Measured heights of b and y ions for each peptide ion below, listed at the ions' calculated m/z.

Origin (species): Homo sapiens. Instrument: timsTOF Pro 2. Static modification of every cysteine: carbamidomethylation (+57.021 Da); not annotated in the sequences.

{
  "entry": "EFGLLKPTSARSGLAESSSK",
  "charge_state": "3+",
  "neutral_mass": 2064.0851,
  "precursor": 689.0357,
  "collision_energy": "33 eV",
  "peaks": [[321.177, 39, "y3"], [334.140, 29, "b3"], [361.190, 36, "y7^2+"], [408.209, 19, "y4"], [447.224, 4, "b4"], [560.308, 25, "b5"], [608.289, 46, "y6"], [688.403, 18, "b6"], [689.352, 100, "y14^2+"], [753.400, 23, "y15^2+"], [809.942, 39, "y16^2+"], [829.449, 45, "b16^2+"], [866.484, 36, "y17^2+"], [872.965, 44, "b17^2+"], [894.994, 49, "y18^2+"], [916.481, 35, "b18^2+"], [1179.596, 4, "y12"], [1200.674, 26, "b11"], [1377.697, 22, "y14"]]
}

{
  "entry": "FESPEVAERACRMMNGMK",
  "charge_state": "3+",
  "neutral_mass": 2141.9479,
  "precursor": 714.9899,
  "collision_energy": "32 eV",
  "peaks": [[277.118, 100, "b2"], [278.153, 34, "y2"], [335.175, 32, "y3"], [364.150, 55, "b3"], [449.218, 24, "y4"], [689.314, 33, "b6"], [716.836, 89, "b12^2+"], [727.828, 58, "y12^2+"], [777.362, 90, "y13^2+"], [841.883, 61, "y14^2+"], [867.400, 45, "y7"], [890.410, 81, "y15^2+"], [933.408, 36, "b16^2+"], [933.926, 83, "y16^2+"], [998.447, 83, "y17^2+"], [998.928, 55, "b17^2+"], [1098.468, 28, "y9"]]
}

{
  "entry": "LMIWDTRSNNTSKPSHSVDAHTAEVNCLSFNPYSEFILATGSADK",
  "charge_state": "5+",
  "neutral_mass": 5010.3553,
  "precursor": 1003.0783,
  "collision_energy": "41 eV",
  "peaks": [[262.140, 64, "y2"], [420.209, 44, "y4"], [477.230, 91, "y5"], [578.278, 51, "y6"], [649.315, 83, "y7"], [701.348, 78, "y13^2+"], [749.875, 90, "y14^2+"], [762.399, 60, "y8"], [806.896, 46, "y15^2+"], [875.483, 100, "y9"], [923.947, 79, "y17^2+"], [1003.503, 48, "b8"], [1022.552, 38, "y10"], [1085.521, 80, "b19^2+"], [1117.546, 31, "b9"], [1151.594, 32, "y11"], [1231.589, 22, "b10"], [1238.626, 72, "y12"], [1267.099, 48, "y23^2+"], [1332.636, 88, "b11"], [1421.671, 42, "y26^2+"], [1498.742, 39, "y14"], [1572.235, 30, "y29^2+"]]
}

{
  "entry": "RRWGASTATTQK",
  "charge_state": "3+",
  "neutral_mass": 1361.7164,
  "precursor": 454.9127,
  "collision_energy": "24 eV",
  "peaks": [[443.736, 49, "b8^2+"], [477.267, 29, "y4"], [494.260, 100, "b9^2+"], [544.783, 64, "b10^2+"], [548.304, 38, "y5"], [608.813, 36, "b11^2+"], [886.464, 20, "b8"]]
}

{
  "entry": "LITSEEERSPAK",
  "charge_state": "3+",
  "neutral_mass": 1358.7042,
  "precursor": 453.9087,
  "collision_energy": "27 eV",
  "peaks": [[473.235, 75, "y8^2+"], [516.751, 100, "y9^2+"], [558.336, 75, "y5"], [567.275, 54, "y10^2+"], [623.817, 70, "y11^2+"], [687.378, 47, "y6"], [816.421, 13, "y7"], [945.464, 75, "y8"], [1045.516, 29, "b9"], [1133.543, 28, "y10"]]
}

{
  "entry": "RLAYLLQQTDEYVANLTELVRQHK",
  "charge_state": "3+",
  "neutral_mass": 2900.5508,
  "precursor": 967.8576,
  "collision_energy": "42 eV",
  "peaks": [[667.400, 48, "y5"], [858.520, 40, "b7"], [909.526, 100, "y7"], [986.578, 46, "b8"], [1237.701, 52, "y10"]]
}

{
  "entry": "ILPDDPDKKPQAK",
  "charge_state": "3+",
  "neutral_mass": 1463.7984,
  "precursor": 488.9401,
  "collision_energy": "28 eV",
  "peaks": [[227.175, 4, "b2"], [346.208, 9, "y3"], [350.229, 15, "y6^2+"], [407.743, 16, "y7^2+"], [443.261, 29, "y4"], [456.269, 32, "y8^2+"], [513.783, 49, "y9^2+"], [554.282, 15, "b5"], [571.296, 10, "y10^2+"], [571.356, 19, "y5"], [619.822, 100, "y11^2+"], [676.364, 15, "y12^2+"], [699.451, 9, "y6"], [814.478, 15, "y7"], [911.531, 19, "y8"], [1026.558, 12, "y9"], [1141.585, 8, "y10"]]
}